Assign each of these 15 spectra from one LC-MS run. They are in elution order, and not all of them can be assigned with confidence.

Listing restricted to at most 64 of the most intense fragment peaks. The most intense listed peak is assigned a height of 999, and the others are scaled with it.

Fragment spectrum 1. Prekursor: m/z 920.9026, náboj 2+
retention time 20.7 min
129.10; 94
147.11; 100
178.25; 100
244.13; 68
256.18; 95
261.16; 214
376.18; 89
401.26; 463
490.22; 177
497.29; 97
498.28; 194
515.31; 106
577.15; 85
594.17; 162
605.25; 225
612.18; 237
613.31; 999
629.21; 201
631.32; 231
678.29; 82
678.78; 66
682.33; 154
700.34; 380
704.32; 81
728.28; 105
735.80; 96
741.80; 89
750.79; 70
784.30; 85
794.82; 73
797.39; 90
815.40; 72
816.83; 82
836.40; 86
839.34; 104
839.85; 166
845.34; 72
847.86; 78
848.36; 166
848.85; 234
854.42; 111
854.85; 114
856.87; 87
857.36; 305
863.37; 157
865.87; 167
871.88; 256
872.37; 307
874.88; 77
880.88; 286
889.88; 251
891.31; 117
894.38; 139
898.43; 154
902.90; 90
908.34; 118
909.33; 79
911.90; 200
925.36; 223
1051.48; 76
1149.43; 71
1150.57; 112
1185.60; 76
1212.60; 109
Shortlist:
- RVGANDSPTSQVDNDNK with an aluminium ion in place of three protons (+23.958 Da) (unlocalised) 90%
Observed mass: 1839.791 Da
Interpreted peaks: y1 +K = 147.11, y2 +N = 261.16, y3 +D = 376.18, y4 +N = 490.22, y5 +D(al) = 629.21, y6 +V = 728.28, b2 +RV = 256.18, b5 +GAN = 498.28, b6 +D = 613.31, b7 +S = 700.34, b8 +P = 797.39, b9 +T = 898.43, b12 +SQV = 1212.60, b16++ = 847.86, y1-H2O = 129.10, y2-NH3 = 244.13, y5-NH3 = 612.18, y8-H2O = 925.36, b7-H2O = 682.33, b16-NH3++ = 839.34, prec-H2O++ = 911.90, b16-NH3++ iso1 = 839.85

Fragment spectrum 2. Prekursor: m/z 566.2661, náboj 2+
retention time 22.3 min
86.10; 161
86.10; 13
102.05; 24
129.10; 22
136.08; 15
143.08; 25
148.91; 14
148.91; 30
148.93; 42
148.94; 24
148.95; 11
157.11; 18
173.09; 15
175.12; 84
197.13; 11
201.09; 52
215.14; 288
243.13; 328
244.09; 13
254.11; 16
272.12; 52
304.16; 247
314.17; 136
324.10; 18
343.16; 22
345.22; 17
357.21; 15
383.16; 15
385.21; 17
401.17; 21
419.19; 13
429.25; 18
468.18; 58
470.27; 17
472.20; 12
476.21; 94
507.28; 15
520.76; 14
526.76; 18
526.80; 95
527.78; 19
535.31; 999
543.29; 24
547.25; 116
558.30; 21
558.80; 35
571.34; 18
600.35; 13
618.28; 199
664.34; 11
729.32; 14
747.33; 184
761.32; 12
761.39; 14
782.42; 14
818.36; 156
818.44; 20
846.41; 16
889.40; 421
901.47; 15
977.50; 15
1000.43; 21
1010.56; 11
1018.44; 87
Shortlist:
- IEAAEAAGDER 99%
Modifications: none | Elemental formula: C45H74N14O20 | Matched intensity: 62% | Taxon: Prevotella intermedia | Observed mass: 1130.518 Da
Interpreted peaks: y1 +R = 175.12, y2 +E = 304.16, y3 +D = 419.19, y4 +G = 476.21, y5 +A = 547.25, y6 +A = 618.28, y7 +E = 747.33, y8 +A = 818.36, y9 +A = 889.40, y10 +E = 1018.44, b2 +IE = 243.13, b3 +A = 314.17, b4 +A = 385.21, y1-H2O = 157.11, y7-H2O = 729.32, y10-H2O = 1000.43, a2 = 215.14, a4 = 357.21, internal-AA = 143.08, internal-EA-CO = 173.09, internal-EA = 201.09, internal-AGD = 244.09, internal-EAA-H2O = 254.11, internal-EAA = 272.12, internal-AAEA = 343.16, internal-EAAE = 401.17, imm(L/I) = 86.10, imm(E) = 102.05

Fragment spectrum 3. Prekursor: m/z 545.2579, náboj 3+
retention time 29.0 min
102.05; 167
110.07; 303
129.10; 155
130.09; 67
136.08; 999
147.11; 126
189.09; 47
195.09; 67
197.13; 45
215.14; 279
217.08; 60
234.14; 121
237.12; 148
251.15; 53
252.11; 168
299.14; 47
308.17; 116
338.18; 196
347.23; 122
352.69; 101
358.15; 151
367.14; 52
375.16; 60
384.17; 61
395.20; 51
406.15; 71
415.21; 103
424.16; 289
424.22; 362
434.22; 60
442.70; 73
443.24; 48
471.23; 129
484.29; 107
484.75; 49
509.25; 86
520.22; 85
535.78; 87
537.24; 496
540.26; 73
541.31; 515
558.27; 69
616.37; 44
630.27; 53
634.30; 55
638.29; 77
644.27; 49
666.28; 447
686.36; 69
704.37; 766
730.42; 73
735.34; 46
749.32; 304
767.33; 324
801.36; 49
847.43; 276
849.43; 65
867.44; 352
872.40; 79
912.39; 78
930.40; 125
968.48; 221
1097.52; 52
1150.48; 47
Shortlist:
- HNN(deam)GLETYYGHLSK 98%
Modifications: deamidation on N3 | Elemental formula: C72H104N20O24 | Matched intensity: 80% | Observed mass: 1632.752 Da
Interpreted peaks: y1 +K = 147.11, y2 +S = 234.14, y3 +L = 347.23, y4 +H = 484.29, y5 +G = 541.31, y6 +Y = 704.37, y6++ = 352.69, y7 +Y = 867.44, y7++ = 434.22, y8 +T = 968.48, y8++ = 484.75, y9 +E = 1097.52, b2 +HN = 252.11, b3 +N(deam) = 367.14, b4 +G = 424.16, b5 +L = 537.24, b6 +E = 666.28, b7 +T = 767.33, b7++ = 384.17, b8 +Y = 930.40, b10 +YG = 1150.48, b11++ +H = 644.27, y1-H2O = 129.10, y1-NH3 = 130.09, y6-H2O = 686.36, y7-H2O = 849.43, y9-H2O++ = 540.26, b4-H2O = 406.15, b5-NH3 = 520.22, b7-H2O = 749.32, b7-H2O++ = 375.16, b8-H2O = 912.39, a5 = 509.25, a6 = 638.29, internal-GH = 195.09, internal-HL = 251.15, internal-GHL = 308.17, internal-HLS = 338.18, internal-YGH = 358.15, internal-GHLS = 395.20, internal-YGHL = 471.23, imm(E) = 102.05, imm(H) = 110.07, imm(Y) = 136.08

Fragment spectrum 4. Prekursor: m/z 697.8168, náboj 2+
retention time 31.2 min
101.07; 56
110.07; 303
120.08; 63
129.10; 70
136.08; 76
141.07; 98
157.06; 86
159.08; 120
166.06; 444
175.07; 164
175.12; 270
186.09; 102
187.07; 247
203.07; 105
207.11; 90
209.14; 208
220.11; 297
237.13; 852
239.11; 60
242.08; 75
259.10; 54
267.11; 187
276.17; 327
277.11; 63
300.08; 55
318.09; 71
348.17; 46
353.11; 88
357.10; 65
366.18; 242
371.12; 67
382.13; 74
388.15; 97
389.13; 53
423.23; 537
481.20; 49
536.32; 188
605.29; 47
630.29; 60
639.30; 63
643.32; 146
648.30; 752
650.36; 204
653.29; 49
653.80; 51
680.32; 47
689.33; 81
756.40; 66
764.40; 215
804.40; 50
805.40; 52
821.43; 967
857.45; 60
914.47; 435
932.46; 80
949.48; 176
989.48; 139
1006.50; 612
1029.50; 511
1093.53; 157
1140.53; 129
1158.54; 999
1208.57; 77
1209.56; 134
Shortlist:
- ADN(deam)SGQGNNLFTR 99%
Modifications: deamidation on N3 | Elemental formula: C56H87N19O23 | Matched intensity: 40% | Taxon: Prevotella intermedia | Observed mass: 1393.619 Da
Interpreted peaks: y1 +R = 175.12, y2 +T = 276.17, y3 +F = 423.23, y4 +L = 536.32, y5 +N = 650.36, y6 +N = 764.40, y7 +G = 821.43, y8 +Q = 949.48, y9 +G = 1006.50, y10 +S = 1093.53, y11 +N(deam) = 1208.57, b2 +AD = 187.07, b4 +N(deam)S = 389.13, y7-NH3 = 804.40, y8-NH3 = 932.46, y9-NH3 = 989.48, y12-H2O++ = 653.29, b4-H2O = 371.12, a2 = 159.08, internal-DN(deam)S-H2O = 300.08, internal-DN(deam)S = 318.09, internal-N(deam)SGQ = 388.15, imm(Q) = 101.07, imm(F) = 120.08, y12-H2O++ iso1 = 653.80, y7-NH3 iso1 = 805.40

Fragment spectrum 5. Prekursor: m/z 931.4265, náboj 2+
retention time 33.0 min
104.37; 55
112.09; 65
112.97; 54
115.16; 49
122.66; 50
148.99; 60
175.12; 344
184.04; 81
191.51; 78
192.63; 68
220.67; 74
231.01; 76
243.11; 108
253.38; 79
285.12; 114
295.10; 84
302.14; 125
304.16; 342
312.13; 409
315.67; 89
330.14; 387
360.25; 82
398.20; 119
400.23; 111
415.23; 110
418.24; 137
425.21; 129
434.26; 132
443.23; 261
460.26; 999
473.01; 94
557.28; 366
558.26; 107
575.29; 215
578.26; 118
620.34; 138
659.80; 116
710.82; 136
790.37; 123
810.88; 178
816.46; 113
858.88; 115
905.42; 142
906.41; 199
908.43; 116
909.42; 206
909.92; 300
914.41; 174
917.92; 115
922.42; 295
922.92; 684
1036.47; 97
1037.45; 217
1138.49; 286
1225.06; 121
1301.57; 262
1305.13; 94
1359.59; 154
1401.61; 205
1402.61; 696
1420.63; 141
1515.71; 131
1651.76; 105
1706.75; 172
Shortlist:
- AGNSITYTMSNFN(deam)RER 99%
Modifications: deamidation on N13 | Elemental formula: C77H120N24O28S | Matched intensity: 57% | Observed mass: 1860.838 Da
Interpreted peaks: y1 +R = 175.12, y2 +E = 304.16, y3 +R = 460.26, y4 +N(deam) = 575.29, y9++ = 578.26, y10++ +Y = 659.80, b3 +AGN = 243.11, b4 +S = 330.14, y3-NH3 = 443.23, y4-H2O = 557.28, y4-NH3 = 558.26, y7-H2O = 905.42, y7-NH3 = 906.41, y8-NH3 = 1037.45, y9-NH3 = 1138.49, y10-NH3 = 1301.57, y11-H2O = 1401.61, y14-NH3++ = 858.88, b4-H2O = 312.13, b5-H2O = 425.21, b8-H2O = 790.37, a4 = 302.14, prec-H2O++ = 922.42, prec-NH3++ = 922.92, imm(R-NH3) = 112.09

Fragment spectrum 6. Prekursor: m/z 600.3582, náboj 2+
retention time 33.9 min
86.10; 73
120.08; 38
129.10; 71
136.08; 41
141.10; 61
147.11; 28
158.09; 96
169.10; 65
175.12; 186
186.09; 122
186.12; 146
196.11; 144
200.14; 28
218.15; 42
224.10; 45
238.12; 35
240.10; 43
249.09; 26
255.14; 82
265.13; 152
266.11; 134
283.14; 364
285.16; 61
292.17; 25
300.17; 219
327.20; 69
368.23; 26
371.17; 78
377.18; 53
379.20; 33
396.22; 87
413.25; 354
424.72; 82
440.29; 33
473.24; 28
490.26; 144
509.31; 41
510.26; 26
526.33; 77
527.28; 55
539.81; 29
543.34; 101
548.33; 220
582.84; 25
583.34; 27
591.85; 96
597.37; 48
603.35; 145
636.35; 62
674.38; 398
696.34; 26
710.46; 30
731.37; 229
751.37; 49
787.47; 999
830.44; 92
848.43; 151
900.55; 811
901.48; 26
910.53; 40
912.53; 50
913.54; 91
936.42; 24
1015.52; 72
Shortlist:
- NK(cam)IIAILSDR 75%
- another sequence or form 25%
Observed mass: 1198.702 Da
Interpreted peaks: y1 +R = 175.12, y3 +SD = 377.18, y4 +L = 490.26, y5 +I = 603.35, y6 +A = 674.38, y7 +I = 787.47, y8 +I = 900.55, y9++ +K(cam) = 543.34, b2 +NK(cam) = 300.17, b3 +I = 413.25, b4 +I = 526.33, b5 +A = 597.37, b6 +I = 710.46, y1-NH3 = 158.09, y4-NH3 = 473.24, b2-NH3 = 283.14, b3-NH3 = 396.22, b4-NH3 = 509.31, prec-NH3++ = 591.85, imm(L/I) = 86.10

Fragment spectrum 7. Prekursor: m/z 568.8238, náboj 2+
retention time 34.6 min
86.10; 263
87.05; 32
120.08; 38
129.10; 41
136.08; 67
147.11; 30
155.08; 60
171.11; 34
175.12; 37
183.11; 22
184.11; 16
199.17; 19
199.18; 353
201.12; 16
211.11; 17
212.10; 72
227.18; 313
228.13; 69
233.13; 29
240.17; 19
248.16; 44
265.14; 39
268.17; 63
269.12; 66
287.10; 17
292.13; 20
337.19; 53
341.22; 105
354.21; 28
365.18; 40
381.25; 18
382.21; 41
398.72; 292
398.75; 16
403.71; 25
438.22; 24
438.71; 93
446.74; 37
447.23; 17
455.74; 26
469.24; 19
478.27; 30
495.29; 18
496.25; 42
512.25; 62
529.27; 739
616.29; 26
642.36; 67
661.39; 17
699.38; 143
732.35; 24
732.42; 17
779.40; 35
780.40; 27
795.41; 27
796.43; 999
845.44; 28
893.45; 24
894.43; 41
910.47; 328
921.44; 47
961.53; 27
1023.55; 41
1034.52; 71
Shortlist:
- ILNPGIPE(me)NR 85%
- another sequence or form 15%
Modifications: methylation on E8 | Elemental formula: C50H85N15O15 | Matched intensity: 80% | Observed mass: 1135.633 Da
Interpreted peaks: y1 +R = 175.12, y4 +PE(me)N = 529.27, y5 +I = 642.36, y6 +G = 699.38, y7 +P = 796.43, y7++ = 398.72, y8 +N = 910.47, y8++ = 455.74, y9 +L = 1023.55, b2 +IL = 227.18, b3 +N = 341.22, b5 +PG = 495.29, y4-NH3 = 512.25, y7-NH3 = 779.40, y8-NH3 = 893.45, y8-H2O++ = 446.74, y8-NH3++ = 447.23, b5-NH3 = 478.27, a2 = 199.18, internal-PG = 155.08, internal-GI = 171.11, internal-NP-CO = 184.11, internal-NP = 212.10, internal-LN = 228.13, internal-PGI = 268.17, internal-NPG = 269.12, internal-LNPG = 382.21, imm(L/I) = 86.10, imm(N) = 87.05

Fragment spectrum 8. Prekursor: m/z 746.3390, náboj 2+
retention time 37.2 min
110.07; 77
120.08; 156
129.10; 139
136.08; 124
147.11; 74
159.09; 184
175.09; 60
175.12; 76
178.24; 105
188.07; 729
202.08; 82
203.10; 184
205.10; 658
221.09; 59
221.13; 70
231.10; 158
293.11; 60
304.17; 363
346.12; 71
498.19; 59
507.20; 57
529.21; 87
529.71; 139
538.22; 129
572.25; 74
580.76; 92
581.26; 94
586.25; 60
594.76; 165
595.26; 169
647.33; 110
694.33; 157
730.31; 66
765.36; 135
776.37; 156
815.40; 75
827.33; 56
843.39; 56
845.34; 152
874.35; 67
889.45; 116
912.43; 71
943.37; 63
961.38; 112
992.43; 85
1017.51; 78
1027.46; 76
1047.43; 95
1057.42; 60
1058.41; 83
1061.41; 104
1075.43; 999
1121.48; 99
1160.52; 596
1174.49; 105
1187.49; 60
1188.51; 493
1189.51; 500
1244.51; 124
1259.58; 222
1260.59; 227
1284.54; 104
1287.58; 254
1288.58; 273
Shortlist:
- SE(me)DERENSNIVW 85%
- another sequence or form 15%
Modifications: methylation on E2 | Elemental formula: C62H94N18O25 | Matched intensity: 63% | Observed mass: 1490.663 Da
Interpreted peaks: y1 +W = 205.10, y2 +V = 304.17, y8 = 1017.51, b2 +SE(me) = 231.10, b3 +D = 346.12, b7 = 874.35, b8 +S = 961.38, b9 +N = 1075.43, b9++ = 538.22, b10 +I = 1188.51, b10++ = 594.76, b11 +V = 1287.58, y7-H2O = 843.39, b8-H2O = 943.37, b9-H2O = 1057.42, b9-NH3 = 1058.41, b9-H2O++ = 529.21, b9-NH3++ = 529.71, b10-NH3++ = 586.25, a2 = 203.10, a9 = 1047.43, a10 = 1160.52, a11 = 1259.58, internal-NS = 202.08, imm(W) = 159.09, b10++ iso1 = 595.26, b10 iso1 = 1189.51, a11 iso1 = 1260.59, b11 iso1 = 1288.58

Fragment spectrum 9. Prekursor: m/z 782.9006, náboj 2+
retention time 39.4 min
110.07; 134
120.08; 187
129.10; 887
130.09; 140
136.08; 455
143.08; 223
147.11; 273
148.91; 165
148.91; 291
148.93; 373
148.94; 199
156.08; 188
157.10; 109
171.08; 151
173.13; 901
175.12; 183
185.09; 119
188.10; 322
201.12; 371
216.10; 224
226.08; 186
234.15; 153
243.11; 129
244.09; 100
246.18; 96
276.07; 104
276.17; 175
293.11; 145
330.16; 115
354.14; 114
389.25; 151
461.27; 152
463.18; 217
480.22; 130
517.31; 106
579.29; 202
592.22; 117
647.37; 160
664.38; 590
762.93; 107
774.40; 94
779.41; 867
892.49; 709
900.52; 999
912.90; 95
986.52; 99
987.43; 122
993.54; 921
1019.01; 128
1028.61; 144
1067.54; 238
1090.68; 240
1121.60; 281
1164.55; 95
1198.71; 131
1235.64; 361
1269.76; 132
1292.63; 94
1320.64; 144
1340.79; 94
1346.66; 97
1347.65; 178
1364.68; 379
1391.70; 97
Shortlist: not identified
Observed mass: 1563.787 Da

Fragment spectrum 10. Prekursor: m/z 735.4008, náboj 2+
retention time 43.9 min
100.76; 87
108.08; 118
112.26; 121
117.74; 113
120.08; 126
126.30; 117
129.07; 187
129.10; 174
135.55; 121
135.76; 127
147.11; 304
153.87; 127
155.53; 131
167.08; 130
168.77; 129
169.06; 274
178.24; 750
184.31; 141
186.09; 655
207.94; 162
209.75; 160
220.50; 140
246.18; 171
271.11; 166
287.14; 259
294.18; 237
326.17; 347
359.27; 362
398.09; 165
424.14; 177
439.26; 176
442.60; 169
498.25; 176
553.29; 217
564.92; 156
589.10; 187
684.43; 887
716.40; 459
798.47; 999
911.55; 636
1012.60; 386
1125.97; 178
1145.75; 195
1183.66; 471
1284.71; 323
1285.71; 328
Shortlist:
- GQTGNTLNPLDIVK 99%
Modifications: none | Elemental formula: C63H108N18O22 | Matched intensity: 55% | Observed mass: 1468.787 Da
Interpreted peaks: y1 +K = 147.11, y2 +V = 246.18, y3 +I = 359.27, y6 +PLD = 684.43, y7 +N = 798.47, y8 +L = 911.55, y9 +T = 1012.60, y11 +GN = 1183.66, y12 +T = 1284.71, b2 +GQ = 186.09, b3 +T = 287.14, y1-H2O = 129.10, b2-NH3 = 169.06, internal-PLD = 326.17, internal-PLDI = 439.26, y12 iso1 = 1285.71

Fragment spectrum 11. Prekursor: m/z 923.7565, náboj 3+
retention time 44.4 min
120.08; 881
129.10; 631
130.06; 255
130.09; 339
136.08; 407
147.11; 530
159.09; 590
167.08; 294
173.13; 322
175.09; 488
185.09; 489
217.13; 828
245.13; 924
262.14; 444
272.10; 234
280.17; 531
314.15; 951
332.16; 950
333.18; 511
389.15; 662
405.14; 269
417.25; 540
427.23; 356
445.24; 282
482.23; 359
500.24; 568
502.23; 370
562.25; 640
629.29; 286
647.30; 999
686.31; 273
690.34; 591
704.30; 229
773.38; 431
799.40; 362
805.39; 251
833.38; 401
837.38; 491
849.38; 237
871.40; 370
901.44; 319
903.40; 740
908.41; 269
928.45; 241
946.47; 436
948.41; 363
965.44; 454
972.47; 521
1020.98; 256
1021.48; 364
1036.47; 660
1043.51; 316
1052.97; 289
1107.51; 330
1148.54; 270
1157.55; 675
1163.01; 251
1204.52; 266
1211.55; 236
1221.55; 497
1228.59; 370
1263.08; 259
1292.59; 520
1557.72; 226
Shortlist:
- FPSISDWIW(diox)SNQANAAQMKNDADK 20%
- FPSISDWIWSNQANAAQM(diox)KNDADK 15%
- another sequence or form 65%
These differ only in where the modification sits.
Observed mass: 2768.248 Da
Interpreted peaks, taking the likeliest candidate: y1 +K = 147.11, y2 +D = 262.14, y3 +A = 333.18, y5 +ND = 562.25, y6 +K = 690.34, y20++ = 1163.01, y22++ +SI = 1263.08, b2 +FP = 245.13, b3 +S = 332.16, b4 +I = 445.24, b6 +SD = 647.30, b7 +W = 833.38, b8 +I = 946.47, y1-H2O = 129.10, y1-NH3 = 130.09, y9-NH3++ = 502.23, y16-H2O++ = 903.40, y18-H2O++ = 1052.97, b3-H2O = 314.15, b4-H2O = 427.23, b6-H2O = 629.29, b8-H2O = 928.45, a2 = 217.13, a4 = 417.25, a7 = 805.39, internal-PS-H2O = 167.08, internal-PS = 185.09, internal-SDW = 389.15, internal-PSISD = 500.24, internal-PSISDW = 686.31, imm(F) = 120.08, imm(W) = 159.09

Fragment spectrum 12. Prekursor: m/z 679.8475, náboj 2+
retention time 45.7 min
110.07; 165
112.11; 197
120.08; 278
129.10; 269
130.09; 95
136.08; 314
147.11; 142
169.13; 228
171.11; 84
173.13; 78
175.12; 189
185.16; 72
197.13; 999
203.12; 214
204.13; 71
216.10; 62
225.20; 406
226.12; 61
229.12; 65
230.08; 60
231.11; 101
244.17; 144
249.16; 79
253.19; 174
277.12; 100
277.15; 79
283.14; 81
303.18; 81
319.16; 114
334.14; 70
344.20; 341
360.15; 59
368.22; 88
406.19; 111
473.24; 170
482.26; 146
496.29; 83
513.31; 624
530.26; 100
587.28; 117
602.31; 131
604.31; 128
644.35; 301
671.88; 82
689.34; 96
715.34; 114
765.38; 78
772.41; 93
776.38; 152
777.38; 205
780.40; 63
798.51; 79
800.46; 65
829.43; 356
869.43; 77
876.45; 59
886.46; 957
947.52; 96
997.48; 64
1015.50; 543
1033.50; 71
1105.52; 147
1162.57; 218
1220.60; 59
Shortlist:
- (+26)-IGFEGGQMPLQR 90%
Modifications: an acetaldehyde adduct on the N-terminus | Matched intensity: 57% | Taxon: Prevotella intermedia | Observed mass: 1357.680 Da
Interpreted peaks: y1 +R = 175.12, y2 +Q = 303.18, y4 +PL = 513.31, y5 +M = 644.35, y6 +Q = 772.41, y7 +G = 829.43, y8 +G = 886.46, y9 +E = 1015.50, y10 +F = 1162.57, b2 +(+26)-IG = 197.13, b3 +F = 344.20, b4 +E = 473.24, b5 +G = 530.26, b6 +G = 587.28, b7 +Q = 715.34, y4-NH3 = 496.29, y8-NH3 = 869.43, y9-H2O = 997.48, a1 = 112.11, a2 = 169.13, internal-FE = 277.12, internal-GFE = 334.14, imm(F) = 120.08

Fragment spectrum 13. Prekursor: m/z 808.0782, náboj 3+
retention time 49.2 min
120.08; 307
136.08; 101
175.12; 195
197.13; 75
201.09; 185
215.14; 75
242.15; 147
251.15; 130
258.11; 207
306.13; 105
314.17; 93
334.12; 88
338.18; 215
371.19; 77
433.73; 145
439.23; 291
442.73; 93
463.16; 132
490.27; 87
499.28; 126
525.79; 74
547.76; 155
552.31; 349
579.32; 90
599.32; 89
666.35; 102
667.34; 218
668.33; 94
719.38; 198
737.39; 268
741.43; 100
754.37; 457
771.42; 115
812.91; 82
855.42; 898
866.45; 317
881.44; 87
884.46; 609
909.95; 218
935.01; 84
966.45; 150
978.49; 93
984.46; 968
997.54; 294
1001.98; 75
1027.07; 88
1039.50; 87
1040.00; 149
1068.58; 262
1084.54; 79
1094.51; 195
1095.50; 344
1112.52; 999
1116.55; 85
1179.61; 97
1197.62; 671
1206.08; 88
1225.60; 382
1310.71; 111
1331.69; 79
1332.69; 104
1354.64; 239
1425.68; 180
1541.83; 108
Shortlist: no reliable match
Observed mass: 2421.213 Da

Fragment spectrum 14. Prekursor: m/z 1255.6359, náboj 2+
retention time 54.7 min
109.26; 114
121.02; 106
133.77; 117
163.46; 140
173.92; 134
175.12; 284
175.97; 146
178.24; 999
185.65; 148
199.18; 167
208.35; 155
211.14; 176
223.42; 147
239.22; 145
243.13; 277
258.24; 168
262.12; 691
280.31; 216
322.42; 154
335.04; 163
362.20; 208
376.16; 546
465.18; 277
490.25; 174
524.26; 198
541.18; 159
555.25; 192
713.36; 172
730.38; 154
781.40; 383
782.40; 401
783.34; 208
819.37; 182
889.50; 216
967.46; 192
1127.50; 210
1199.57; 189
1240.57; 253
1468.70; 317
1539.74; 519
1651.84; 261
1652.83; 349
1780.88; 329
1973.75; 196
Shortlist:
- NFNIAGLQIANIIC(cam)ADKEWYR isolated at M+1 50%
- NFNIAGLQIAN(deam)IIC(cam)ADKEWYR 50%
A deamidated peptide is hard to tell from a heavier isotope of the unmodified one.
Observed mass: 2509.257 Da (M+1 peak)
Interpreted peaks, taking the likeliest candidate: y1 +R = 175.12, y3 +WY = 524.26, y5 +KE = 781.40, y7 +AD = 967.46, y8 +C(cam) = 1127.50, y9 +I = 1240.57, y13 = 1651.84, b2 +NF = 262.12, b3 +N = 376.16, b7 = 730.38, b7-NH3 = 713.36, y5 iso1 = 782.40, y13 iso1 = 1652.83

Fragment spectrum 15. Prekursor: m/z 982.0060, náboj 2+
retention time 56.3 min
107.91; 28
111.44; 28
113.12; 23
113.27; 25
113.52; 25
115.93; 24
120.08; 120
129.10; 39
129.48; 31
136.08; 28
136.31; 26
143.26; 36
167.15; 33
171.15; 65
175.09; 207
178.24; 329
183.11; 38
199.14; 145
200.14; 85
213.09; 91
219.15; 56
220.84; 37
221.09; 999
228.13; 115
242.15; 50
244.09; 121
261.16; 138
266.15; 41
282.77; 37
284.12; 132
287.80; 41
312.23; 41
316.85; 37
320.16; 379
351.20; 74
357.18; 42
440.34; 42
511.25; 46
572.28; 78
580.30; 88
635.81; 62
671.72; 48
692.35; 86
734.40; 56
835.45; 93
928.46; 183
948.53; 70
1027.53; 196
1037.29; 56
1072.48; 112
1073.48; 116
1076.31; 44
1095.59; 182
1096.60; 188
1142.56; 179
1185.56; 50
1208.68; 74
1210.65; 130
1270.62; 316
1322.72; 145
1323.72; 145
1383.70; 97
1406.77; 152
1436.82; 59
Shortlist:
- ENPDAINIFITANINFR isolated at M+1 90%
Modifications: none | Elemental formula: C88H136N24O27 | Matched intensity: 17% | Observed mass: 1961.997 Da (M+1 peak)
Interpreted peaks: y6 = 734.40, y7 +T = 835.45, y8 +I = 948.53, y9 +F = 1095.59, y10 +I = 1208.68, y11 +N = 1322.72, b2 +EN = 244.09, imm(F) = 120.08, y9 iso1 = 1096.60, y11 iso1 = 1323.72

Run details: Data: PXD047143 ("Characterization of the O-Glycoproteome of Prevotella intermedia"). The sample comes from Prevotella intermedia ATCC 25611 = DSM 20706. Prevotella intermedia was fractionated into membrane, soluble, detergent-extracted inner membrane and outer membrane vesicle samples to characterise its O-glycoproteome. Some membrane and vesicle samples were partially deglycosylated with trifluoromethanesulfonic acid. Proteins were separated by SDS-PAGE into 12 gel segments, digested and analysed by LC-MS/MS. Sample details: strain: ATCC 25611. Cleaved with trypsin. The experiment used Orbitrap Fusion Lumos as its mass spectrometer.